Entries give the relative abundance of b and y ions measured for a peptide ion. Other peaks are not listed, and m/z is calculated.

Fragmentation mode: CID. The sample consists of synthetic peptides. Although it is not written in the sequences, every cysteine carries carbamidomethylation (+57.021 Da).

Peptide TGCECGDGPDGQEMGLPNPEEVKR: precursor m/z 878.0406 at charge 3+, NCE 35
303.214 1 y2
319.107 3 b3
379.214 8 y6^2+
402.282 2 y3
436.235 2 y7^2+
448.150 6 b4
484.762 58 y8^2+
531.325 4 y4
541.304 8 y9^2+
569.814 17 y10^2+
608.180 6 b5
635.335 17 y11^2+
660.367 3 y5
665.202 4 b6
699.856 8 y12^2+
757.420 36 y6
763.885 4 y13^2+
780.229 24 b7
792.396 38 y14^2+
837.250 2 b8
849.909 6 y15^2+
871.463 3 y7
898.436 18 y16^2+
926.947 100 y17^2+
968.516 51 y8
984.460 15 y18^2+
1012.971 57 y19^2+
1049.330 13 b10
1081.600 2 y9
1092.986 64 y20^2+
1106.351 2 b11
1138.621 9 y10
1157.507 41 y21^2+
1229.501 2 b23^2+
1234.410 5 b12
1237.523 6 y22^2+
1266.033 2 y23^2+
1269.662 3 y11
1363.453 6 b13
1494.493 6 b14
1551.515 5 b15
1583.785 1 y14
1664.599 17 b16
1875.694 2 b18

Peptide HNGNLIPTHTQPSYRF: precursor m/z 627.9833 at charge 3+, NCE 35
252.109 24 b2
322.187 3 y2
399.201 6 y6^2+
423.173 10 b4
424.225 5 b8^2+
485.251 3 y3
492.754 16 b9^2+
518.254 32 y8^2+
536.258 37 b5
543.278 26 b10^2+
568.778 8 y9^2+
572.283 48 y4
607.307 61 b11^2+
617.304 79 y10^2+
649.342 58 b6
655.834 3 b12^2+
669.336 98 y5
673.846 23 y11^2+
699.350 3 b13^2+
730.388 19 y12^2+
746.394 13 b7
780.881 8 b14^2+
787.410 8 y13^2+
797.394 34 y6
815.920 100 y14^2+
847.442 13 b8
858.932 37 b15^2+
872.942 81 y15^2+
898.442 39 y7
984.501 3 b9
1035.501 6 y8
1136.548 2 y9
1233.601 37 y10

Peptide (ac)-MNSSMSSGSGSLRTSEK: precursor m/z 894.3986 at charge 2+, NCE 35
276.155 3 y2
288.101 13 b2
363.187 3 y3
375.133 11 b3
439.241 1 y8^2+
462.165 8 b4
464.235 14 y4
482.757 3 y9^2+
511.267 3 y10^2+
554.783 5 y11^2+
593.206 8 b5
598.299 15 y12^2+
620.336 23 y5
663.820 20 y13^2+
680.238 13 b6
707.336 31 y14^2+
713.308 4 b14^2+
733.420 23 y6
750.852 23 y15^2+
756.825 5 b15^2+
767.270 3 b7
807.873 74 y16^2+
820.452 20 y7
821.346 9 b16^2+
824.291 11 b8
877.474 54 y8
911.323 2 b9
964.506 32 y9
1021.527 78 y10
1108.559 79 y11
1195.591 100 y12
1324.562 23 b13
1326.632 37 y13
1413.664 19 y14
1425.610 10 b14
1500.696 9 y15
1512.642 11 b15
1614.739 4 y16
1641.684 29 b16

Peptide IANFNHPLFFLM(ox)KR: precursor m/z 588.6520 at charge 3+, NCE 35
185.128 4 b2
299.171 2 b3
429.239 2 y6^2+
446.240 1 b4
450.249 1 y3
527.777 32 b9^2+
534.307 6 y8^2+
560.283 3 b5
563.333 3 y4
602.837 6 y9^2+
659.858 15 y10^2+
697.342 3 b6
710.402 2 y5
733.392 20 y11^2+
790.414 100 y12^2+
794.394 3 b7
825.932 39 y13^2+
857.470 2 y6
1067.607 2 y8

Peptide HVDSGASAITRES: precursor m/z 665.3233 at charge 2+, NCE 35
237.135 21 b2
352.162 5 b3
382.201 2 y7^2+
391.194 3 y3
419.706 2 b9^2+
439.194 5 b4
470.230 2 b10^2+
489.746 1 y10^2+
492.241 10 y4
496.215 8 b5
547.260 3 y11^2+
548.281 11 b11^2+
567.252 15 b6
605.325 12 y5
612.802 83 b12^2+
654.284 6 b7
676.362 14 y6
725.321 6 b8
763.394 13 y7
834.432 10 y8
838.405 14 b9
891.453 23 y9
939.453 4 b10
978.485 34 y10
1093.512 100 y11
1095.554 4 b11
1192.580 15 y12

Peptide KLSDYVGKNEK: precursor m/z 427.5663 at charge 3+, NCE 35
147.113 2 y1
288.161 6 y5^2+
337.695 3 y6^2+
390.198 3 y3
419.227 25 y7^2+
444.245 8 b4
476.740 3 y8^2+
518.293 2 y4
520.256 42 y9^2+
567.793 11 b10^2+
575.315 27 y5
576.798 100 y10^2+
607.309 9 b5
674.383 3 y6
706.377 2 b6

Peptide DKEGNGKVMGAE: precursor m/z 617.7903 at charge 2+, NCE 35
219.098 6 y2
244.129 16 b2
276.119 15 y3
301.132 2 b6^2+
373.172 37 b3
403.197 2 y8^2+
407.159 38 y4
414.714 2 b8^2+
430.193 8 b4
431.708 4 y9^2+
480.234 10 b9^2+
496.229 4 y10^2+
506.228 18 y5
508.745 12 b10^2+
544.236 73 b5
560.277 100 y11^2+
601.258 22 b6
634.323 6 y6
691.344 31 y7
729.353 20 b7
805.387 18 y8
828.421 25 b8
862.409 96 y9
959.461 36 b9
991.451 84 y10
1016.483 6 b10
1087.520 7 b11

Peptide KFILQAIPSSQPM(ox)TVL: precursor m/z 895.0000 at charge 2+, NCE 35
389.255 1 b3
502.339 3 b4
576.306 15 y5
630.397 3 b5
701.434 9 b6
704.365 1 y6
729.395 2 b13^2+
779.919 3 b14^2+
814.519 100 b7
829.453 24 b15^2+
878.429 1 y8
911.571 3 b8
975.482 82 y9
998.603 2 b9
1085.635 3 b10
1088.566 5 y10
1159.603 3 y11
1213.694 23 b11
1287.661 2 y12
1400.745 2 y13

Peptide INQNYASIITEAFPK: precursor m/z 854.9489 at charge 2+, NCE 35
244.166 4 y2
356.193 4 b3
391.234 25 y3
459.768 4 y8^2+
462.271 13 y4
470.236 5 b4
503.284 3 y9^2+
538.803 1 y10^2+
591.314 18 y5
620.335 2 y11^2+
633.299 26 b5
677.356 2 y12^2+
692.361 45 y6
704.336 16 b6
741.385 36 y13^2+
791.368 6 b7
798.407 25 y14^2+
805.445 67 y7
904.452 12 b8
918.529 25 y8
1005.562 72 y9
1017.536 12 b9
1076.599 100 y10
1118.584 4 b10
1239.662 36 y11
1247.627 6 b11
1318.664 15 b12
1353.705 28 y12
1465.732 24 b13
1481.763 9 y13
1562.785 1 b14

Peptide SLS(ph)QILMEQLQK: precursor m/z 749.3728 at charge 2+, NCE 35
275.171 7 y2
368.122 2 b3
388.255 12 y3
388.702 3 y6^2+
496.180 7 b4
516.314 46 y4
565.816 8 y9^2+
609.264 25 b5
645.357 80 y5
649.315 23 y10^2+
705.857 11 y11^2+
722.348 24 b6
776.397 93 y6
853.389 15 b7
889.481 100 y7
982.432 10 b8
1002.565 27 y8
1110.490 9 b9
1130.624 5 y9
1223.574 10 b10
1297.622 3 y10
1351.633 27 b11

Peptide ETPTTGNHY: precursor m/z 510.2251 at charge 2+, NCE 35
231.098 5 b2
319.140 2 y2
395.180 100 y7^2+
419.688 2 b8^2+
433.183 3 y3
490.204 23 y4
591.252 17 y5
692.300 2 y6
789.353 19 y7

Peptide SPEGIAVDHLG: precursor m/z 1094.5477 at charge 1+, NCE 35
326.182 1 y3
441.209 5 y4
484.240 3 b5
540.278 3 y5
555.277 4 b6
611.315 9 y6
654.346 7 b7
724.399 2 y7
769.373 15 b8
781.420 35 y8
906.432 30 b9
910.463 19 y9
1007.516 2 y10
1019.516 100 b10